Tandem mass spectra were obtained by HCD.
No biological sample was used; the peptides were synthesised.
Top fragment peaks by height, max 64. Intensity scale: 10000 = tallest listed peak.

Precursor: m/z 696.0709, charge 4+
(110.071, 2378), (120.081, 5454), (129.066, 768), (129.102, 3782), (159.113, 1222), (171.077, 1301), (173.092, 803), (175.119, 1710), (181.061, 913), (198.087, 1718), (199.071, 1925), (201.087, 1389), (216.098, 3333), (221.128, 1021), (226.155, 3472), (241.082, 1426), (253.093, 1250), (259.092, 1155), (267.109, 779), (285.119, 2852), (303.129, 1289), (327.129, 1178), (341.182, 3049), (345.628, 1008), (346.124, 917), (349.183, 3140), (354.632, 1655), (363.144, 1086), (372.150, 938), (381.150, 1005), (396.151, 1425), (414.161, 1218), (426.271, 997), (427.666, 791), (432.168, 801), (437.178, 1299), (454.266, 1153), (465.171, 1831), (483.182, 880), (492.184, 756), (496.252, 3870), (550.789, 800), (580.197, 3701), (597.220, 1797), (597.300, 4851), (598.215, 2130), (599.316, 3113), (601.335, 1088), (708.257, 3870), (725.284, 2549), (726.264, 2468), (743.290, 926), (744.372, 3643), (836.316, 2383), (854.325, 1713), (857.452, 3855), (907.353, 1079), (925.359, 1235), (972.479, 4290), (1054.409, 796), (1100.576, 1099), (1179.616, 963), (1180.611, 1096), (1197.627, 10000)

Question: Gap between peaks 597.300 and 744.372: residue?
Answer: The two peaks differ by 147.072; this matches phenylalanine (F), residue mass 147.068.

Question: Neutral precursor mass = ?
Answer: Applying (m/z − 1.00728) × 4 yields 2780.254 Da.

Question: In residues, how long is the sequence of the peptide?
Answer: 24 amino acid residues.

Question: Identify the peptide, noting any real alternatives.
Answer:
* ESEHDQQAEESQSVPKDIFTFSSR	0.99

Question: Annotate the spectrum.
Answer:
m/z 110.071: Imm-H
m/z 120.081: Imm-F
m/z 173.092: internal AE-CO
m/z 175.119: y1
m/z 198.087: internal SQ-H2O
m/z 199.071: b2-H2O
m/z 201.087: internal AE
m/z 216.098: internal SQ
m/z 226.155: internal PK
m/z 241.082: internal EE-H2O
m/z 253.093: internal HD
m/z 259.092: internal EE
m/z 267.109: internal EH
m/z 285.119: internal SQS-H2O
m/z 303.129: internal SQS
m/z 341.182: internal PKD
m/z 346.124: b3
m/z 349.183: y3
m/z 354.632: b6-H2O²⁺
m/z 372.150: internal DQQ
m/z 381.150: internal HDQ
m/z 427.666: b7²⁺
m/z 454.266: internal PKDI
m/z 465.171: b4-H2O
m/z 483.182: b4
m/z 496.252: y4
m/z 550.789: y9²⁺
m/z 580.197: b5-H2O
m/z 597.300: y5
m/z 598.215: b5
m/z 599.316: y10²⁺
m/z 601.335: internal PKDIF
m/z 708.257: b6-H2O
m/z 726.264: b6
m/z 743.290: b13²⁺
m/z 744.372: y6
m/z 836.316: b7-H2O
m/z 854.325: b7
m/z 857.452: y7
m/z 907.353: b8-H2O
m/z 925.359: b8
m/z 972.479: y8
m/z 1054.409: b9
m/z 1100.576: y9
m/z 1179.616: y10-H2O
m/z 1180.611: y10-NH3
m/z 1197.627: y10